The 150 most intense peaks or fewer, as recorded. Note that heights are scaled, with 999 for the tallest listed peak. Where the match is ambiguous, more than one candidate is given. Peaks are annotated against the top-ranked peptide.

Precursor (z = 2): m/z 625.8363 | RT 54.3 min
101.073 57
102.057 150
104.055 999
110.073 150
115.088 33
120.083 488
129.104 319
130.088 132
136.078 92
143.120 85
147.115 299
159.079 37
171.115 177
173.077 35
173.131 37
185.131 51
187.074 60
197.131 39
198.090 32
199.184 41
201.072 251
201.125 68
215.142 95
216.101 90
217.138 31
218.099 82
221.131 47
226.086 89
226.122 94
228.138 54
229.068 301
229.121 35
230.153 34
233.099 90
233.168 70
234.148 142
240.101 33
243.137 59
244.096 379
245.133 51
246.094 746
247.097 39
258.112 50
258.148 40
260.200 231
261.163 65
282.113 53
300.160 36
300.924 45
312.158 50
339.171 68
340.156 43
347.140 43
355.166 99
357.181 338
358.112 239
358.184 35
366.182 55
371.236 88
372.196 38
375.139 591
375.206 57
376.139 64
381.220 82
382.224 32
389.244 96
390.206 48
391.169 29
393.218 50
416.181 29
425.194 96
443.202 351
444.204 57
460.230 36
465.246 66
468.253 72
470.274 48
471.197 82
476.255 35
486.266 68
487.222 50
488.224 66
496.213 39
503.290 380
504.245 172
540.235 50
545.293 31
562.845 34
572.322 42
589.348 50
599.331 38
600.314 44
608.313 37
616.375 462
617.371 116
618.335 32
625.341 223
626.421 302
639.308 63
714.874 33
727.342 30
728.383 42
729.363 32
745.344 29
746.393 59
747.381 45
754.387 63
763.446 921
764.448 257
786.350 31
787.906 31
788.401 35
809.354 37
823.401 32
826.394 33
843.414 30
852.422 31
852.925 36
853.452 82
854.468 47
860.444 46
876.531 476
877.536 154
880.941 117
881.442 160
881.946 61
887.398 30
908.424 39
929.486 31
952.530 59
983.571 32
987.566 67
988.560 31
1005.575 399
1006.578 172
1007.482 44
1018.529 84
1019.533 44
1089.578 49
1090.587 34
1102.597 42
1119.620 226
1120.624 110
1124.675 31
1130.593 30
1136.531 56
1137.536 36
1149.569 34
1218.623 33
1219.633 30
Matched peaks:
102.06 imm E
104.06 imm M
120.08 imm F
129.10 y1-H2O
130.09 y1-NH3
147.12 y1
215.14 EL-CO internal
216.10 NE-CO internal
218.10 a2
226.09 NE-H2O internal
228.14 LN internal
229.07 b2-NH3
233.17 LF-CO internal
243.14 EL internal
244.10 NE internal
246.09 b2
247.10 b2 iso1
260.20 y2
261.16 LF internal
339.17 NEL-H2O internal
347.14 a3
357.18 NEL internal
358.11 b3-NH3
358.18 NEL internal iso1
371.24 y3-H2O
372.20 ELF-H2O internal
375.14 b3
375.21 FLN internal
376.14 b3 iso1
389.24 y3
390.21 ELF internal
460.23 a4
471.20 b4-NH3
486.27 y4-NH3
488.22 b4
503.29 y4
616.38 y5
763.45 y6
764.45 y6 iso1
876.53 y7
877.54 y7 iso1
987.57 y8-H2O
1005.58 y8
1006.58 y8 iso1
1102.60 y9-NH3
1119.62 y9
1120.62 y9 iso1
Possible sequences: {"MNELFLNELK": 0.99}
PTMs: none; Chemical formula: C56H91N13O17S; Monoisotopic mass: 1249.6377 Da; Bonds covered: 9 of 9; From protein: Ribonuclease 3 (rnc, A0A2R8A0L4); Order not fixed by the main ion series: none

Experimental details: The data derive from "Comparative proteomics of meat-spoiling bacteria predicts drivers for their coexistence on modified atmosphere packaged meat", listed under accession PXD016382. Recorded for this sample: material: bacterial cells; medium: meat simulation medium; time: exponential growth phase. enzyme=trypsin. Fragmentation: HCD; instrument: Q Exactive HF-X.